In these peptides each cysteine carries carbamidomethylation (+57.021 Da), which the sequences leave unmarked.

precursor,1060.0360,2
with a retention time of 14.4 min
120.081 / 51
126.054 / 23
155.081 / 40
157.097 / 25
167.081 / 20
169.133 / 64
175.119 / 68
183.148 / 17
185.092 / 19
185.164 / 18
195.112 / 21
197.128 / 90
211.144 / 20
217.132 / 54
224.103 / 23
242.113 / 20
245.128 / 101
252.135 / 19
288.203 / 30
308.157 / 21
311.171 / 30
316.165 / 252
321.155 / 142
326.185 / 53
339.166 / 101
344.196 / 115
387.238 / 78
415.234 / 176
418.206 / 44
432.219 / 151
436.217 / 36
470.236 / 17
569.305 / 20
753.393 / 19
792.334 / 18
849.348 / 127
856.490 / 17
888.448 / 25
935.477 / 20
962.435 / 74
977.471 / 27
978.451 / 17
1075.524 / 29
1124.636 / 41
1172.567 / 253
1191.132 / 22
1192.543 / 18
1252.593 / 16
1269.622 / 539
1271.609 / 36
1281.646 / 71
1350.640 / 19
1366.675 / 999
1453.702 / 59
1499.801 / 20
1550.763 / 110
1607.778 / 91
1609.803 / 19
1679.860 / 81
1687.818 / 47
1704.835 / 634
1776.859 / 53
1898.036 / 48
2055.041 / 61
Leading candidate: VPFAPGPSPPPLLGNMDQER
Confidence: 0.99
Modified residues: none | Cleavages seen: 15 of 19 | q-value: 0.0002
Annotation:
120.081 / 51 "Imm-F"
126.054 / 23 "?"
155.081 / 40 "int(PG)"
157.097 / 25 "int(PS-CO)"
167.081 / 20 "int(PS-H2O)"
169.133 / 64 "a2"
175.119 / 68 "y1"
183.148 / 17 "int(PL-CO)"
185.092 / 19 "int(PS)"
185.164 / 18 "?"
195.112 / 21 "int(PP)"
197.128 / 90 "b2"
211.144 / 20 "int(PL)"
217.132 / 54 "int(PF-CO)"
224.103 / 23 "int(GPS-H2O)"
242.113 / 20 "int(GPS)"
245.128 / 101 "int(PF)"
252.135 / 19 "int(PGP)"
288.203 / 30 "?"
308.157 / 21 "?"
311.171 / 30 "?"
316.165 / 252 "int(PFA)"
321.155 / 142 "?"
326.185 / 53 "b3-H2O"
339.166 / 101 "int(PGPS)"
344.196 / 115 "b3"
387.238 / 78 "a4"
415.234 / 176 "b4"
418.206 / 44 "?"
432.219 / 151 "y3"
436.217 / 36 "int(PGPSP)"
470.236 / 17 "int(PFAPG)"
569.305 / 20 "b6"
753.393 / 19 "b8"
792.334 / 18 "y6"
849.348 / 127 "y7"
856.490 / 17 "?"
888.448 / 25 "y17(2+)"
935.477 / 20 "?"
962.435 / 74 "y8"
977.471 / 27 "?"
978.451 / 17 "?"
1075.524 / 29 "y9"
1124.636 / 41 "?"
1172.567 / 253 "y10"
1191.132 / 22 "?"
1192.543 / 18 "?"
1252.593 / 16 "y11-NH3"
1269.622 / 539 "y11"
1271.609 / 36 "?"
1281.646 / 71 "?"
1350.640 / 19 "?"
1366.675 / 999 "y12"
1453.702 / 59 "y13"
1499.801 / 20 "?"
1550.763 / 110 "y14"
1607.778 / 91 "y15"
1609.803 / 19 "?"
1679.860 / 81 "?"
1687.818 / 47 "?"
1704.835 / 634 "y16"
1776.859 / 53 "?"
1898.036 / 48 "?"
2055.041 / 61 "?"

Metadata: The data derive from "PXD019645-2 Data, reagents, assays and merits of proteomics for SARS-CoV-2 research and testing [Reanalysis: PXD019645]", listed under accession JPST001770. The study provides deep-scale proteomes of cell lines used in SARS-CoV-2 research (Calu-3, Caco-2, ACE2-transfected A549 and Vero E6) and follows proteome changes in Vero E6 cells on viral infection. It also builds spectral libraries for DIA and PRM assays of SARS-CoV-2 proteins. The digestion used trypsin. MS used: Orbitrap Fusion Lumos.